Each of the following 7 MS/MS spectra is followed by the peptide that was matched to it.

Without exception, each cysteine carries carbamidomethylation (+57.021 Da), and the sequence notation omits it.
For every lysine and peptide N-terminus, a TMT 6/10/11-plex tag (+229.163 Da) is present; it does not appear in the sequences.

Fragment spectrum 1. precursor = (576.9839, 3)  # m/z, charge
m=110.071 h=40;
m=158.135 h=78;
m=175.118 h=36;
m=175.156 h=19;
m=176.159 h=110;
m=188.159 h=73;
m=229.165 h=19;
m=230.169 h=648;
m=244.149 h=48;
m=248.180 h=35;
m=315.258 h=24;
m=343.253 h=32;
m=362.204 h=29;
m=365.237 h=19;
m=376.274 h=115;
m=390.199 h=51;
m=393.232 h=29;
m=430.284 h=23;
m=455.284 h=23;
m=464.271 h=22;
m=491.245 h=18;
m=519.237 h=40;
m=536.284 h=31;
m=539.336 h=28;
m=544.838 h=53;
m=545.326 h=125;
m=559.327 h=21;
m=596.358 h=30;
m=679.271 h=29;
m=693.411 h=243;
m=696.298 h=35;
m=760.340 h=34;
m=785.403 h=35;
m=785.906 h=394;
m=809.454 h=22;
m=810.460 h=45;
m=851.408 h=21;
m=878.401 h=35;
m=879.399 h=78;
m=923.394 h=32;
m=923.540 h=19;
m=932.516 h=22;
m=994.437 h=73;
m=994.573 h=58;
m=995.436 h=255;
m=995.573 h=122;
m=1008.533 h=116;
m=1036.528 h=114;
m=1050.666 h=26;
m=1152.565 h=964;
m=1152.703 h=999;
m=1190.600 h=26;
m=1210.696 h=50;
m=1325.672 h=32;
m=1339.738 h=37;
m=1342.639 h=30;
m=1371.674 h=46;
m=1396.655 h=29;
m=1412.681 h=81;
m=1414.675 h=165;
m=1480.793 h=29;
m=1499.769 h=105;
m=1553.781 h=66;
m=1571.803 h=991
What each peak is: 376.274 is y1 +K, 539.336 is y2 +Y, 596.358 is y3 +G, 693.411 is y4 +P, 1050.666 is y5 +K, 1210.696 is y6 +C, 1339.738 is y7 +E, 390.199 is b1 +C, 519.237 is b2 +E, 679.271 is b3 +C, 1036.528 is b4 +K, 1190.600 is b6 +PG, 362.204 is a1, 491.245 is a2, 1008.533 is a4, 230.169 is cleaved tag
Peptide: CECKPGYK
Posterior probability: 90%
Formula: C67[13C]12H128N15[15N]3O20S2
Precursor neutral mass: 1727.930 Da

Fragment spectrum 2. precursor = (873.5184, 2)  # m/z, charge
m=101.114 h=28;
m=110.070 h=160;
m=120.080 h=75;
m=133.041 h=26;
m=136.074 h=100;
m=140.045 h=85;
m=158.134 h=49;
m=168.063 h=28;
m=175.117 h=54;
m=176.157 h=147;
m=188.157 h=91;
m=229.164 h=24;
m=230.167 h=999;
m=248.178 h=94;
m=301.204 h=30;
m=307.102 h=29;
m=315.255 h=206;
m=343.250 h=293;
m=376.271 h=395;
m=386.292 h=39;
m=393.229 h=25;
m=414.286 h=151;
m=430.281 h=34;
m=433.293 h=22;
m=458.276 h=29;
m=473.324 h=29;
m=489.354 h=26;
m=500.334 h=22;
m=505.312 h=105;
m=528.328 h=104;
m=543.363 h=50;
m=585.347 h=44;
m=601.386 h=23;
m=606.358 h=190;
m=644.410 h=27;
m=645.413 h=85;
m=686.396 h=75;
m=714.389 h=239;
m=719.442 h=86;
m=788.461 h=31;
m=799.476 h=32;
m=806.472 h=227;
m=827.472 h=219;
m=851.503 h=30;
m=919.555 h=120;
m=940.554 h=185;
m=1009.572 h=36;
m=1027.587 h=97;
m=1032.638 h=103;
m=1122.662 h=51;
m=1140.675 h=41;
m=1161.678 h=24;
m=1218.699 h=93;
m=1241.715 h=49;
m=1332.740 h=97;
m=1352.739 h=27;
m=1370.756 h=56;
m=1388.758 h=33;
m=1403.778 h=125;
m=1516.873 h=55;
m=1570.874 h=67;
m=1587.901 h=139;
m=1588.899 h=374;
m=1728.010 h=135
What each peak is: 376.271 is y1 +K, 505.312 is y2 +E, 606.358 is y3 +T, 719.442 is y4 +L, 806.472 is y5 +S, 919.555 is y6 +L, 1032.638 is y7 +L, 1161.678 is y8 +E, 1218.699 is y9 +G, 1332.740 is y10 +N, 1403.778 is y11 +A, 343.250 is b1 +L, 414.286 is b2 +A, 528.328 is b3 +N, 585.347 is b4 +G, 714.389 is b5 +E, 827.472 is b6 +L, 940.554 is b7 +L, 1027.587 is b8 +S, 1140.675 is b9 +L, 1241.715 is b10 +T, 1370.756 is b11 +E, 788.461 is y5-H2O, 1009.572 is b8-H2O, 1122.662 is b9-H2O, 1352.739 is b11-H2O, 315.255 is a1, 386.292 is a2, 500.334 is a3, 686.396 is a5, 799.476 is a6, 230.167 is cleaved tag
Peptide: LANGELLSLTEK
Posterior probability: 99%
Formula: C72[13C]8H138N16[15N]2O24
Precursor neutral mass: 1745.022 Da

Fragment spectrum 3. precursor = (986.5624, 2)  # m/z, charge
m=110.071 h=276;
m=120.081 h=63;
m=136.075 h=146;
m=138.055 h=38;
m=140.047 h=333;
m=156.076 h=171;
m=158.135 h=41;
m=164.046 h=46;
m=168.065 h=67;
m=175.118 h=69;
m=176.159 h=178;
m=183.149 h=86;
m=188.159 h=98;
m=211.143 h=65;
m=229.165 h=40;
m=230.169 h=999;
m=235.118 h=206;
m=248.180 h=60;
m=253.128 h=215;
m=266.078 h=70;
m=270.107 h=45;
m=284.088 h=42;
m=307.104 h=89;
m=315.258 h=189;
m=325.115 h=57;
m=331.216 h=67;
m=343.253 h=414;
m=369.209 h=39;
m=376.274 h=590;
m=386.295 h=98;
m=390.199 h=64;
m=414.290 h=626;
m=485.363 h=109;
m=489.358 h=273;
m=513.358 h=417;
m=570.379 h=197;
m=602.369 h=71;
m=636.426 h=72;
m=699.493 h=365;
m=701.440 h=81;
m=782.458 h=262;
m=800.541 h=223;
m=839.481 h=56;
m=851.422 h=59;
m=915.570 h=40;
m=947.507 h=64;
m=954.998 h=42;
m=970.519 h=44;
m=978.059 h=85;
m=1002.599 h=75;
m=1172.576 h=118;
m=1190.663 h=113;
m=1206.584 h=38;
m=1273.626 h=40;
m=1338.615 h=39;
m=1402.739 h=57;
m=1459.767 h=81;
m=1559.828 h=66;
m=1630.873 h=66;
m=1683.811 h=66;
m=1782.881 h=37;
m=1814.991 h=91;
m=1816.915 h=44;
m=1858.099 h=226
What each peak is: 376.274 is y1 +K, 489.358 is y2 +L, 699.493 is y4 +PI, 800.541 is y5 +T, 915.570 is y6 +D, 1002.599 is y7 +S, 1190.663 is y9 +GM, 1402.739 is y11 +PD, 1459.767 is y12 +G, 343.253 is b1 +L, 414.290 is b2 +A, 513.358 is b3 +V, 570.379 is b4 +G, 782.458 is b6 +PD, 839.481 is b7 +G, 970.519 is b8 +M, 1172.576 is b10 +SD, 1273.626 is b11 +T, 315.258 is a1, 386.295 is a2, 485.363 is a3, 183.149 is internal PI-CO, 211.143 is internal PI, 270.107 is internal GPD, 230.169 is cleaved tag
Peptide: LAVGPDGMSDTPILK
Posterior probability: 99%
Formula: C82[13C]8H152N18[15N]2O26S
Precursor neutral mass: 1971.110 Da

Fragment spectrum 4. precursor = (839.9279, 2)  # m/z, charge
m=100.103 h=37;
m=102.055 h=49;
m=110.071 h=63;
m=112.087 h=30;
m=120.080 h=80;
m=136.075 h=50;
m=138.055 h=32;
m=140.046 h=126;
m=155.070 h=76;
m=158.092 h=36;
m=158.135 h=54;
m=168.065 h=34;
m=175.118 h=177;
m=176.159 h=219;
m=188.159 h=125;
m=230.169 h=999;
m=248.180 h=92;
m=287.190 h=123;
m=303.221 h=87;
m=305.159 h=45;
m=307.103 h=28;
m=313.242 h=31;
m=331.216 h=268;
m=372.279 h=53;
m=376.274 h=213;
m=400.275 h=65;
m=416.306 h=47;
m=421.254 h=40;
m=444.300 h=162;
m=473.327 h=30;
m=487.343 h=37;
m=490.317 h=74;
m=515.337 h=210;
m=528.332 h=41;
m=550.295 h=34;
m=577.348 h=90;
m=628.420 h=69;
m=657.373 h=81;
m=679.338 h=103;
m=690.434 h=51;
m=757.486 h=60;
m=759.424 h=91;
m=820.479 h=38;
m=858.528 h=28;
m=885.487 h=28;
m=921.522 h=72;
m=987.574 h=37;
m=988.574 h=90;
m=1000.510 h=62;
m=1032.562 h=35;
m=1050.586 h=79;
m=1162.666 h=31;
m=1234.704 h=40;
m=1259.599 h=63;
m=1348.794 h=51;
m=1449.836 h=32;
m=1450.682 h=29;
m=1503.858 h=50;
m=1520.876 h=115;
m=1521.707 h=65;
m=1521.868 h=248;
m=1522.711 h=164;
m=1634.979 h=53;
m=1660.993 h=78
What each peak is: 175.118 is y1 +R, 421.254 is y3 +VF, 550.295 is y4 +E, 679.338 is y5 +E, 287.190 is b1 +G, 400.275 is b2 +L, 528.332 is b3 +Q, 657.373 is b4 +E, 885.487 is b6 +VE, 1000.510 is b7 +D, 158.092 is y1-NH3, 305.159 is y2-NH3, 372.279 is a2, 102.055 is imm E, 112.087 is imm R-NH3, 120.080 is imm F, 230.169 is cleaved tag
Peptide: GLQEVEDEEVFR
Posterior probability: 99%
Formula: C70[13C]4H116N17[15N]O26
Precursor neutral mass: 1677.841 Da

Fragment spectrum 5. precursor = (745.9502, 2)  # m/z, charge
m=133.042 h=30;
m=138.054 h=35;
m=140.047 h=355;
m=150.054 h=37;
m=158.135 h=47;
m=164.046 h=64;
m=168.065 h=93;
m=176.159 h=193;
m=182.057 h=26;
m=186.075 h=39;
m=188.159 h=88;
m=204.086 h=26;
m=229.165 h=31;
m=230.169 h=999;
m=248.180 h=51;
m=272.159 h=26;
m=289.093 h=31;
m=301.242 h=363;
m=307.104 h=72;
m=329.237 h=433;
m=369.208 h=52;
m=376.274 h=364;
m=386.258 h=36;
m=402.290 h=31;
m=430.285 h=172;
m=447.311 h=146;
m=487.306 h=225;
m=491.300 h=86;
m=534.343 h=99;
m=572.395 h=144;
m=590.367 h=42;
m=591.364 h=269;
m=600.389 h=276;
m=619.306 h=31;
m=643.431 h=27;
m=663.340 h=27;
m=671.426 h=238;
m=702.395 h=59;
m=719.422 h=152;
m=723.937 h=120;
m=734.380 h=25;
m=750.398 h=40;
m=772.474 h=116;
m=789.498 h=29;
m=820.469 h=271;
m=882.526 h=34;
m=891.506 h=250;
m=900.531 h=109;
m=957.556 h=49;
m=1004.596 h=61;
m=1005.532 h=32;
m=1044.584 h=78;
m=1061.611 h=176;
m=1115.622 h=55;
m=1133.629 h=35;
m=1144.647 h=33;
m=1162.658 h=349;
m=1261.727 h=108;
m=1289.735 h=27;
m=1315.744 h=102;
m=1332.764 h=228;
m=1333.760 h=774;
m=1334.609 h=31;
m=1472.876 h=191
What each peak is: 376.274 is y1 +K, 447.311 is y2 +A, 534.343 is y3 +S, 591.364 is y4 +G, 719.422 is y5 +Q, 820.469 is y6 +T, 891.506 is y7 +A, 1004.596 is y8 +L, 1061.611 is y9 +G, 1162.658 is y10 +T, 329.237 is b1 +V, 430.285 is b2 +T, 487.306 is b3 +G, 600.389 is b4 +L, 671.426 is b5 +A, 772.474 is b6 +T, 900.531 is b7 +Q, 957.556 is b8 +G, 1044.584 is b9 +S, 1115.622 is b10 +A, 702.395 is y5-NH3, 1144.647 is y10-H2O, 882.526 is b7-H2O, 301.242 is a1, 402.290 is a2, 572.395 is a4, 643.431 is a5, 272.159 is internal TGL, 230.169 is cleaved tag
Peptide: VTGLATQGSAK
Posterior probability: 99%
Formula: C59[13C]8H117N15[15N]2O20
Precursor neutral mass: 1489.886 Da

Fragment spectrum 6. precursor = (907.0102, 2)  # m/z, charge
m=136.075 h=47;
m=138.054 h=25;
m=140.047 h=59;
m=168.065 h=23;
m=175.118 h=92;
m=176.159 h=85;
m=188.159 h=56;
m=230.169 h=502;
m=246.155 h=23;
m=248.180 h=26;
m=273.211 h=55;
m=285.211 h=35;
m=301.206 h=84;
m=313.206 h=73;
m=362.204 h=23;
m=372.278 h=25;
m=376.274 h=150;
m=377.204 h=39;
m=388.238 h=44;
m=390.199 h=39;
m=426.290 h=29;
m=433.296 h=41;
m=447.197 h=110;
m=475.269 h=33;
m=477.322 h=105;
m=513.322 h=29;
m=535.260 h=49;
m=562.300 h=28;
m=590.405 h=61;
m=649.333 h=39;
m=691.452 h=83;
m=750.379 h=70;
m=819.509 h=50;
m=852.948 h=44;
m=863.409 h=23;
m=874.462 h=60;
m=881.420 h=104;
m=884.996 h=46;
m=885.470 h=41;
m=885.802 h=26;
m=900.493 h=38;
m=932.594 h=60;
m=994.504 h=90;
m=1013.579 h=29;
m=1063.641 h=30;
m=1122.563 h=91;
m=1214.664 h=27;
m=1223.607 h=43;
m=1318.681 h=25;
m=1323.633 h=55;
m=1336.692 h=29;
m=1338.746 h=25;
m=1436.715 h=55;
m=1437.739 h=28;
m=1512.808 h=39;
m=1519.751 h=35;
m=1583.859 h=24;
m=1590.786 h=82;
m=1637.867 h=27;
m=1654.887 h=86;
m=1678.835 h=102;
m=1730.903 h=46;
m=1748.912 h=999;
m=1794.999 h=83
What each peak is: 376.274 is y1 +K, 477.322 is y2 +T, 590.405 is y3 +L, 691.452 is y4 +T, 819.509 is y5 +Q, 932.594 is y6 +L, 1063.641 is y7 +M, 1338.746 is y10 +SST, 1512.808 is y12 +SS, 301.206 is b1 +A, 388.238 is b2 +S, 475.269 is b3 +S, 562.300 is b4 +S, 649.333 is b5 +S, 750.379 is b6 +T, 881.420 is b7 +M, 994.504 is b8 +L, 1122.563 is b9 +Q, 1223.607 is b10 +T, 1336.692 is b11 +L, 1437.739 is b12 +T, 863.409 is b7-H2O, 1318.681 is b11-H2O, 273.211 is a1, 230.169 is cleaved tag
Peptide: ASSSSTMLQTLTK
Posterior probability: 99%
Formula: C71[13C]8H139N17[15N]2O26S
Precursor neutral mass: 1812.006 Da

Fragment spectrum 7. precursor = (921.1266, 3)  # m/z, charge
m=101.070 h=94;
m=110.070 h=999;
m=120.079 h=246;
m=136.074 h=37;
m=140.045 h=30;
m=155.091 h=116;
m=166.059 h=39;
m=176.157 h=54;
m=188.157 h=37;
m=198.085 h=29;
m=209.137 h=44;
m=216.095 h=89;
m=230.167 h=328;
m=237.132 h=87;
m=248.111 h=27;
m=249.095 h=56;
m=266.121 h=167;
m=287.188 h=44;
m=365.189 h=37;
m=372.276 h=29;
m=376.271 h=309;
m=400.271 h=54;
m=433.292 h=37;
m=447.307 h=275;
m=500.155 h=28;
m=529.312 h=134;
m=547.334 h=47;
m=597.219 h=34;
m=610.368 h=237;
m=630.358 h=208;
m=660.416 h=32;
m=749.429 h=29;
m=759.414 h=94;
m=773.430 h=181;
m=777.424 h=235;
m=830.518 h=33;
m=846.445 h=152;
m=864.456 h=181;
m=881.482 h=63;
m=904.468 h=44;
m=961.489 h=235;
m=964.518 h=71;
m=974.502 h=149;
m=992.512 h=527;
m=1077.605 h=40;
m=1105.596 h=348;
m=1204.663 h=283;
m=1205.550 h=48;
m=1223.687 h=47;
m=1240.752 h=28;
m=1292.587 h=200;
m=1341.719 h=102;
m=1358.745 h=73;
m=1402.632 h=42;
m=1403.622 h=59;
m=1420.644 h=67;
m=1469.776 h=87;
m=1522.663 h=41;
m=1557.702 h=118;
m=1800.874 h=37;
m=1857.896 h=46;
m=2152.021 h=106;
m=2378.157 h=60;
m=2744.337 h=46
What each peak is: 376.271 is y1 +K, 447.307 is y2 +A, 610.368 is y3 +Y, 773.430 is y4 +Y, 904.468 is y5 +M, 961.489 is y6 +G, 1205.550 is y8 +ED, 1292.587 is y9 +S, 1420.644 is y10 +Q, 1557.702 is y11 +H, 287.188 is b1 +G, 400.271 is b2 +L, 529.312 is b3 +E, 630.358 is b4 +T, 777.424 is b5 +F, 864.456 is b6 +S, 992.512 is b7 +Q, 1105.596 is b8 +I, 1204.663 is b9 +V, 1341.719 is b10 +H, 1469.776 is b11 +Q, 1800.874 is b14 +SED, 1857.896 is b15 +G, 1402.632 is y10-H2O, 1403.622 is y10-NH3, 759.414 is b5-H2O, 846.445 is b6-H2O, 974.502 is b7-H2O, 372.276 is a2, 749.429 is a5, 964.518 is a7, 1077.605 is a8, 198.085 is internal SQ-H2O, 209.137 is internal VH-CO, 216.095 is internal SQ, 237.132 is internal VH, 266.121 is internal HQ, 365.189 is internal VHQ, 101.070 is imm Q, 110.070 is imm H, 120.079 is imm F, 136.074 is imm Y, 230.167 is cleaved tag
Peptide: GLETFSQIVHQSEDGMYYAK
Posterior probability: 99%
Formula: C118[13C]8H191N27[15N]2O38S
Precursor neutral mass: 2760.358 Da

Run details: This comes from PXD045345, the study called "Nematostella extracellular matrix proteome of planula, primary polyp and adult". Origin (species): Nematostella vectensis. Proteins were digested with trypsin. Data acquired on Q Exactive.